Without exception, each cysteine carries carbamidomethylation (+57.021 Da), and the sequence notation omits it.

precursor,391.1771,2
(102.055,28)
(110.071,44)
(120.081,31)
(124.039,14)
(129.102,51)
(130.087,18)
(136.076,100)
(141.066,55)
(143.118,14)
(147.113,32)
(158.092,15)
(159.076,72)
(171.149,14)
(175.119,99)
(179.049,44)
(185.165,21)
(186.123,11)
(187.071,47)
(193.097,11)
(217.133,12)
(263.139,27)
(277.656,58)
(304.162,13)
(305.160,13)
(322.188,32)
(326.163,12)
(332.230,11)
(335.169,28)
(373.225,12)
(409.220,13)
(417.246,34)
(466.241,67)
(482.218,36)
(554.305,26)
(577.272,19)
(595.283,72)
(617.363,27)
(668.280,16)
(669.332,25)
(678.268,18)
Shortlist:
1) GEEGSFR (high)
Elemental formula: C32H48N10O13
Monoisotopic mass: 780.3402 Da
Matched intensity: 39%
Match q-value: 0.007
Observed mass: 780.340 Da
Fragment assignments: 102.055 is imm(E) | 120.081 is imm(F) | 158.092 is y1-NH3 | 159.076 is a2 | 175.119 is y1 | 187.071 is b2 | 305.160 is y2-NH3 | 322.188 is y2 | 409.220 is y3 | 466.241 is y4 | 577.272 is y5-H2O | 595.283 is y5

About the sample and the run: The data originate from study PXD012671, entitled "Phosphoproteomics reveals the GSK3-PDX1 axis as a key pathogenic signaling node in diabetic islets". Organisms in this study: Homo sapiens and Mus musculus. Recorded for this sample: material: pancreatic islets. Digest: trypsin. Tandem mass spectra were obtained on Q Exactive by means of HCD fragmentation.